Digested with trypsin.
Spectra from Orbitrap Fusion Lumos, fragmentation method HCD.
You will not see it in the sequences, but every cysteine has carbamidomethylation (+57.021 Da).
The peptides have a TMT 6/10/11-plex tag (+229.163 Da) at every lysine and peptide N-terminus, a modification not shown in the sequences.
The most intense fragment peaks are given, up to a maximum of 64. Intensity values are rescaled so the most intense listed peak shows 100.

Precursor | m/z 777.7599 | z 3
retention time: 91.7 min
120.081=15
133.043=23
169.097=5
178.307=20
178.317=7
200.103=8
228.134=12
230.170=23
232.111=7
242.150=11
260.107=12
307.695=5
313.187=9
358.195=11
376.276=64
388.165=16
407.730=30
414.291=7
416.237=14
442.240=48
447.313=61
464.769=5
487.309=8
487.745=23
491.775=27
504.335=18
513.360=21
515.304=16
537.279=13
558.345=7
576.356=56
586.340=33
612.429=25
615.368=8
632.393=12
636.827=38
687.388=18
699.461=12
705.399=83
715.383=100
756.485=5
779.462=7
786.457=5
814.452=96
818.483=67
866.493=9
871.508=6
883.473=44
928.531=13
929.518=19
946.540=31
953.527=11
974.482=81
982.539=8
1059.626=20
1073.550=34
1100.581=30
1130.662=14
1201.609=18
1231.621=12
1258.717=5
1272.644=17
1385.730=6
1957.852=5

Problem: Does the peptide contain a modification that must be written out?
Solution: Negative.

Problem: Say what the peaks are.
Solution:
y(1) +K: 376.28
y(2) +A: 447.31
y(3) +E: 576.36
y(4) +E: 705.40
y(5) +L: 818.48
y(6) +Q: 946.54
y(7) +L: 1059.63
y(8) +A: 1130.66
y(9) +Q: 1258.72
b(2) +AD: 416.24
b(3) +V: 515.30
b(4) +A: 586.34
b(5) +E: 715.38
b(6) +V: 814.45
b(7) +C: 974.48
b(8) +V: 1073.55
b(9) +Q: 1201.61
b(10) +A: 1272.64
b(11) +L: 1385.73
y(3)-H2O: 558.35
y(4)-H2O: 687.39
y(6)-H2O: 928.53
y(6)-NH3: 929.52
y(6)-H2O^2: 464.77
a(3): 487.31
a(6): 786.46
int QA: 200.10
int VQ: 228.13
int VC-CO: 232.11
int LQ: 242.15
int VC: 260.11
int QAL: 313.19
int CVQ: 388.17
Imm-C(cam): 133.04
tag ion: 230.17

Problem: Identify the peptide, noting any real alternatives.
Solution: ADVAEVCVQALQLEEAK 0.99

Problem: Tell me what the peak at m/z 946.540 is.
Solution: mz=946.540; ion=y(6); description=the last 6 residues (QLEEAK), charge 1+

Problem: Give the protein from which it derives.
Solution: Uncharacterized protein At2g37660, chloroplastic (At2g37660, O80934), residues 278 to 294; number of other genes with the same peptide: 3.

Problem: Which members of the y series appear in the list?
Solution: y1, y2, y3, y4, y5, y6, y7, y8 and y9.